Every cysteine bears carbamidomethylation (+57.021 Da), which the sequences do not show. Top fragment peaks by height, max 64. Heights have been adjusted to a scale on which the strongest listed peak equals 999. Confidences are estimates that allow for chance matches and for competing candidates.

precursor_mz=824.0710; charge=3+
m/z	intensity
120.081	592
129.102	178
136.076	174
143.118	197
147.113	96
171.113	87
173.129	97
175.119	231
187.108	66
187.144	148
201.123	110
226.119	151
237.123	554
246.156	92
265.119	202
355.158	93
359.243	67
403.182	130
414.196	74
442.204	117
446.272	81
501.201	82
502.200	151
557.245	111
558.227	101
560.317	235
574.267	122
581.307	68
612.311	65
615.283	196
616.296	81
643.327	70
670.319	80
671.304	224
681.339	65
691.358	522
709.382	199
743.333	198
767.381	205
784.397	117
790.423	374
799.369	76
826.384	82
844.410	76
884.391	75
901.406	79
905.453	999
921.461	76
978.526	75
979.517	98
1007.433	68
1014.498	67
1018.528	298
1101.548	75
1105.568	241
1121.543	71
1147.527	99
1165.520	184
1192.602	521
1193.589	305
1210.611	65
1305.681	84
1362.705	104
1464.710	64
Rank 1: TYPQEM(ox)IQTGISSIDVMNSIAR 0.99
Calculated monoisotopic mass: 2469.1880 Da
Error: +1.3 ppm
Share of listed intensity explained: 57%
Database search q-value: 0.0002
Neutral mass: 2469.191 Da
Order not fixed by the main ion series: T1-Y2, P3-T9
Matched peaks: 175.119 = y_1+, 246.156 = y_2+, 359.243 = y_3+, 446.272 = y_4+, 560.317 = y_5+, 691.358 = y_6+, 790.423 = y_7+, 905.453 = y_8+, 1018.528 = y_9+, 1105.568 = y_10+, 1192.602 = y_11+, 1305.681 = y_12+, 1362.705 = y_13+, 265.119 = b_2+, 1165.520 = b_10+, 237.123 = a_2+, 143.118 = internal-GI-CO, 171.113 = internal-GI, 173.129 = internal-IS-CO, 201.123 = internal-IS, 226.119 = internal-PQ, 403.182 = internal-SSID, 502.200 = internal-PQEM(ox), 615.283 = internal-PQEM(ox)I, 136.076 = immonium Y

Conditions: Proteins were proteolysed with trypsin. Spectra from Q Exactive HF.